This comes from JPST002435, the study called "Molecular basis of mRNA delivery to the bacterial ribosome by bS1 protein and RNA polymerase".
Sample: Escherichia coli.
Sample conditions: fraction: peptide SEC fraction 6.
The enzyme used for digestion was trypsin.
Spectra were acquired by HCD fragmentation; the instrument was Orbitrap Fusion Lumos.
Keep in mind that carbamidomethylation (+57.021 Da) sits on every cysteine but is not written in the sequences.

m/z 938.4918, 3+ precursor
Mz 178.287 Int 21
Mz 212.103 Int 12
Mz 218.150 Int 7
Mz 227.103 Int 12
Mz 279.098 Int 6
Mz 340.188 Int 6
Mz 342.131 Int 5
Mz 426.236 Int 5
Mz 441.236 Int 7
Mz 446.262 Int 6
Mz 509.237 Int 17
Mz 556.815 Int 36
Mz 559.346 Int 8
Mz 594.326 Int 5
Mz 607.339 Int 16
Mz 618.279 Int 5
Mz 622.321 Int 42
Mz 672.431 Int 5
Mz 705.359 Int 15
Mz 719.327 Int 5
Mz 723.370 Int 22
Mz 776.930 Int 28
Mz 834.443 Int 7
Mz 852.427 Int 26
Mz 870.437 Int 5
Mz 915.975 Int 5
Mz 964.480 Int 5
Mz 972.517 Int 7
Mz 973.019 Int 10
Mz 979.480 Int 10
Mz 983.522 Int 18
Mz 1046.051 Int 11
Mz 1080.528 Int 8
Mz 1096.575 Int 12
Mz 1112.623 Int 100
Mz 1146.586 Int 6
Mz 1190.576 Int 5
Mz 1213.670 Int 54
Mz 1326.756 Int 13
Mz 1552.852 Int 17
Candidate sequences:
#1 (-17.03)-QVSPNLTFIYDPEITPDDLLLEVAK, 99%
Modifications: cyclisation to pyroglutamate on the N-terminus
Calculated mass: 2812.4422 Da
Mass error: +4.0 ppm
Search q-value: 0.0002
From protein: Uncharacterized protein YjjI (yjjI, P37342)
Protein positions: 182-206
Organism: Escherichia coli
Fragment annotation:
Mz 178.287 Int 21 = unassigned
Mz 212.103 Int 12 = internal PN
Mz 218.150 Int 7 = y2
Mz 227.103 Int 12 = internal PE
Mz 279.098 Int 6 = internal YD
Mz 340.188 Int 6 = internal PEI
Mz 342.131 Int 5 = internal DPE
Mz 426.236 Int 5 = internal PNLT
Mz 441.236 Int 7 = internal PEIT
Mz 446.262 Int 6 = y4
Mz 509.237 Int 17 = b5
Mz 556.815 Int 36 = y10++
Mz 559.346 Int 8 = y5
Mz 594.326 Int 5 = a6
Mz 607.339 Int 16 = y11++
Mz 618.279 Int 5 = unassigned
Mz 622.321 Int 42 = b6
Mz 672.431 Int 5 = y6
Mz 705.359 Int 15 = b7-H2O
Mz 719.327 Int 5 = unassigned
Mz 723.370 Int 22 = b7
Mz 776.930 Int 28 = y14++
Mz 834.443 Int 7 = y15++
Mz 852.427 Int 26 = b8-H2O
Mz 870.437 Int 5 = b8
Mz 915.975 Int 5 = y16++
Mz 964.480 Int 5 = unassigned
Mz 972.517 Int 7 = y17++
Mz 973.019 Int 10 = y17++ isotope
Mz 979.480 Int 10 = unassigned
Mz 983.522 Int 18 = b9
Mz 1046.051 Int 11 = y18++
Mz 1080.528 Int 8 = unassigned
Mz 1096.575 Int 12 = y19++
Mz 1112.623 Int 100 = y10
Mz 1146.586 Int 6 = b10
Mz 1190.576 Int 5 = unassigned
Mz 1213.670 Int 54 = y11
Mz 1326.756 Int 13 = y12
Mz 1552.852 Int 17 = y14